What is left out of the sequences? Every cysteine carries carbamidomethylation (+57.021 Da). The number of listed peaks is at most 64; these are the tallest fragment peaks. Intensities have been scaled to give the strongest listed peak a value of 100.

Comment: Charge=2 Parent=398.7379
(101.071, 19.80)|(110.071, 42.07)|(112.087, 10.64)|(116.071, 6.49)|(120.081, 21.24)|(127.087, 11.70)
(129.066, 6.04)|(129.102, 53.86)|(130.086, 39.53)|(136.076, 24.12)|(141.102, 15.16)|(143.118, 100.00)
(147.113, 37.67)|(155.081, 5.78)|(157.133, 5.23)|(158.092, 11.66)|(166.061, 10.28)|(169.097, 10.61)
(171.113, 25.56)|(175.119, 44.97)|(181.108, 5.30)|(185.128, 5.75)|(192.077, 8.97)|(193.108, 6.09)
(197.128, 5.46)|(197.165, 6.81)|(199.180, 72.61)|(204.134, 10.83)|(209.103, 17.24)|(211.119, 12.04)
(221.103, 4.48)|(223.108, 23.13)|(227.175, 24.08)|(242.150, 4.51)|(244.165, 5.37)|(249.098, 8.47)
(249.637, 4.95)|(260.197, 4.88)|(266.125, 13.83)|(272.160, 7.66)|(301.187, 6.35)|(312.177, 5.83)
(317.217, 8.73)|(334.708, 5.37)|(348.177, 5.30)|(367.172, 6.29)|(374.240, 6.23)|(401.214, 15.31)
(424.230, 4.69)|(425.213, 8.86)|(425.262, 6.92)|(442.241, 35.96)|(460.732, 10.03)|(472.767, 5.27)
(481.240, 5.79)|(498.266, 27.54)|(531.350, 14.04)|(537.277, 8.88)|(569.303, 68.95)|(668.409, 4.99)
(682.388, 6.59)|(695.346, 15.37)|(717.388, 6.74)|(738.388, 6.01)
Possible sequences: {"IIAPPER with an M+1 precursor": "80%"}
Measured neutral mass: 795.461 Da (M+1 peak)
Annotation: 199.180 -> a2, 569.303 -> y5, 175.119 -> y1, 498.266 -> y4, 227.175 -> b2, 401.214 -> y3, 158.092 -> y1-NH3, 112.087 -> Imm-R-NH3, 682.388 -> y6, 481.240 -> y4-NH3, 249.637 -> y4 2+

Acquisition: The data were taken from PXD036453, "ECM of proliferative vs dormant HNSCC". Species listed for the study: Homo sapiens and Mus musculus. Recorded for this sample: strain: HEp3; material: tumor xenograft; health: head and neck squamous cell carcinoma; tumor state: dormant; extract: decellularized ECM-enriched insoluble fraction. Proteins were proteolysed with trypsin. For these measurements the instrument was LTQ Orbitrap Velos.